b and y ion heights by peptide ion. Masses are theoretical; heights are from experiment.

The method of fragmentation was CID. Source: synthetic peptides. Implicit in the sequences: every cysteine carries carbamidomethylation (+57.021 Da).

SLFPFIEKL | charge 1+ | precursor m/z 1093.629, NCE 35
389.239|0.04 y3
445.245|0.04 b4
502.324|0.05 y4
592.313|0.13 b5
705.397|0.23 b6
746.445|1.00 y6
834.440|0.35 b7
893.513|0.34 y7
962.535|0.25 b8

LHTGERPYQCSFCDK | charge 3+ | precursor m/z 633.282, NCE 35
205.113|0.01 b4++
251.150|0.25 b2
262.140|0.01 y2
328.639|0.01 y5++
347.685|0.01 b6++
352.198|0.03 b3
396.212|0.01 b7++
408.654|0.01 y6++
409.219|0.01 b4
422.170|0.01 y3
538.262|0.01 b5
541.773|0.01 b9++
554.215|0.02 y8++
569.239|0.01 y4
602.742|0.01 y9++
621.788|0.10 b10++
656.271|0.01 y5
680.792|0.02 y10++
694.363|0.01 b6
738.838|0.01 b12++
791.416|0.01 b7
816.302|0.15 y6
818.853|0.02 b13++
824.348|1.00 y13++
876.367|0.05 b14++
944.360|0.01 y7
954.479|0.01 b8
1082.538|0.01 b9
1107.423|0.01 y8
1204.476|0.01 y9
1476.669|0.01 b12
1489.620|0.01 y11
1546.641|0.01 y12

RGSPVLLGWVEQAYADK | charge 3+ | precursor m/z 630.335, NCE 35
214.130|0.01 b2
249.145|0.02 b5++
262.140|0.27 y2
284.142|0.02 y5++
301.162|0.02 b3
305.687|0.02 b6++
333.177|0.28 y3
348.172|0.02 y6++
362.229|0.10 b7++
390.740|0.19 b8++
412.693|0.06 y7++
462.227|0.07 y8++
483.780|0.34 b9++
496.240|0.57 y4
497.283|0.19 b5
533.314|0.58 b10++
555.267|0.26 y9++
567.277|0.21 y5
583.777|0.12 y10++
597.835|0.24 b11++
610.367|0.39 b6
640.320|0.05 y11++
661.864|0.21 b12++
695.336|0.20 y6
697.383|0.67 b13++
723.451|0.28 b7
746.396|0.05 y13++
778.915|0.87 b14++
780.473|0.31 b8
794.922|0.04 y14++
814.433|1.00 b15++
824.378|0.75 y7
838.438|0.15 y15++
866.949|0.14 y16++
871.947|0.70 b16++
923.447|0.23 y8
966.552|0.15 b9
1065.620|0.05 b10
1109.526|0.10 y9
1166.548|0.07 y10
1194.663|0.01 b11
1322.722|0.01 b12

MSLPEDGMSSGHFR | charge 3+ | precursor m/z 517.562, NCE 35
161.597|0.01 y2++
175.119|0.01 y1
219.080|0.03 b2
230.127|0.01 y3++
302.154|0.01 y5++
322.187|0.01 y2
332.164|0.04 b3
345.670|0.01 y6++
411.190|0.01 y7++
429.217|0.01 b4
439.701|0.02 y8++
459.246|0.01 y3
497.214|0.01 y9++
516.268|0.01 y4
558.259|0.01 b5
561.735|0.02 y10++
603.300|0.01 y5
610.262|1.00 y11++
615.250|0.01 b12++
666.804|0.22 y12++
673.286|0.01 b6
688.784|0.01 b13++
690.332|0.01 y6
710.320|0.39 y13++
730.308|0.01 b7
821.372|0.01 y7
861.348|0.01 b8
878.394|0.01 y8
948.380|0.01 b9
993.421|0.01 y9
1122.463|0.01 y10
1219.516|0.01 y11

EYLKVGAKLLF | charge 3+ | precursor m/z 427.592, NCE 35
166.086|1.00 y1
279.170|0.06 y2
293.113|0.02 b2
296.197|0.10 y5++
317.184|0.01 b5++
324.708|0.25 y6++
345.695|0.03 b6++
374.242|0.93 y7++
381.213|0.10 b7++
392.254|0.14 y3
406.197|0.11 b3
438.289|0.62 y8++
445.261|0.03 b8++
494.831|0.27 y9++
501.803|0.01 b9++
520.349|0.12 y4
534.292|0.02 b4
558.345|0.25 b10++
576.363|0.01 y10++
591.386|0.31 y5
633.361|0.01 b5
648.408|0.31 y6
690.382|0.11 b6
747.476|0.01 y7
761.419|0.01 b7
875.571|0.01 y8
988.655|0.01 y9

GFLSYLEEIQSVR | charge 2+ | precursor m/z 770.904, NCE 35
274.187|0.11 y2
318.181|0.07 b3
361.219|0.70 y3
366.206|0.01 y6++
405.213|0.08 b4
487.269|0.01 y8++
489.278|0.83 y4
568.277|0.14 b5
602.362|0.50 y5
612.317|0.04 y10++
668.859|0.20 y11++
681.361|0.27 b6
731.405|0.72 y6
742.393|0.02 y12++
810.403|0.19 b7
860.447|1.00 y7
939.446|0.31 b8
973.531|0.84 y8
1052.530|0.64 b9
1136.595|0.30 y9
1180.589|0.49 b10
1223.627|0.31 y10
1267.620|0.12 b11
1336.711|0.02 y11
1366.689|0.11 b12

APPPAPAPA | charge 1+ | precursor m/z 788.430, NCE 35
258.145|0.01 y3
266.150|0.03 b3
355.198|0.04 y4
363.203|0.06 b4
426.235|0.02 y5
434.240|0.21 b5
523.287|0.03 y6
531.293|0.03 b6
602.330|0.34 b7
620.340|1.00 y7
699.382|0.29 b8
717.393|0.17 y8

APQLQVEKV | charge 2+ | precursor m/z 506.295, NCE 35
169.097|0.04 b2
246.181|0.22 y2
297.156|0.04 b3
358.221|0.05 y6++
375.224|0.14 y3
410.240|0.11 b4
422.250|0.08 y7++
447.756|0.37 b8++
470.777|1.00 y8++
474.292|0.38 y4
538.298|0.18 b5
602.351|0.14 y5
637.367|0.17 b6
715.435|0.22 y6
766.409|0.47 b7
843.493|0.17 y7
894.504|0.11 b8
940.546|0.01 y8

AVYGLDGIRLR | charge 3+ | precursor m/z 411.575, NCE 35
144.605|0.06 y2++
171.113|1.00 b2
175.119|0.01 y1
222.656|0.01 y3++
279.198|0.01 y4++
288.203|0.01 y2
307.708|0.22 y5++
334.176|0.15 b3
365.222|0.07 y6++
444.304|0.01 y3
473.261|0.01 b9++
504.282|0.01 b5
529.803|0.01 b10++
557.388|0.01 y4
581.341|0.11 y10++
614.410|0.03 y5
619.309|0.02 b6
676.330|0.01 b7
789.414|0.01 b8
899.542|0.01 y8
945.515|0.01 b9

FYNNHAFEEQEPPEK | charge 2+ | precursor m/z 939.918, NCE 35
276.155|0.01 y2
311.139|0.01 b2
373.208|0.11 y3
425.182|0.02 b3
470.261|1.00 y4
493.227|0.01 y8++
512.220|0.01 b8++
539.225|0.03 b4
599.304|0.06 y5
602.280|0.01 y10++
640.770|0.01 b10++
670.810|0.07 y11++
676.284|0.21 b5
705.291|0.01 b11++
727.362|0.09 y6
727.831|0.09 y12++
747.321|0.29 b6
753.818|0.01 b12++
784.852|0.18 y13++
802.344|0.02 b13++
856.405|0.21 y7
866.384|0.12 y14++
866.866|0.12 b14++
894.389|0.15 b7
985.447|0.23 y8
1023.432|0.16 b8
1132.516|0.41 y9
1152.474|0.14 b9
1203.553|0.43 y10
1280.533|0.13 b10
1340.612|0.14 y11
1409.576|0.99 b11
1454.655|0.03 y12
1506.628|0.03 b12
1568.698|0.02 y13
1603.681|0.01 b13
1732.724|0.02 b14

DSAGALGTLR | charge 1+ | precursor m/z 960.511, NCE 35
288.203|0.01 y2
331.125|0.01 b4
389.251|0.01 y3
402.162|0.01 b5
446.272|0.01 y4
515.246|0.01 b6
559.356|0.01 y5
572.267|0.01 b7
630.393|0.02 y6
673.315|0.01 b8
687.415|0.02 y7
758.452|0.02 y8
786.399|0.01 b9
845.484|1.00 y9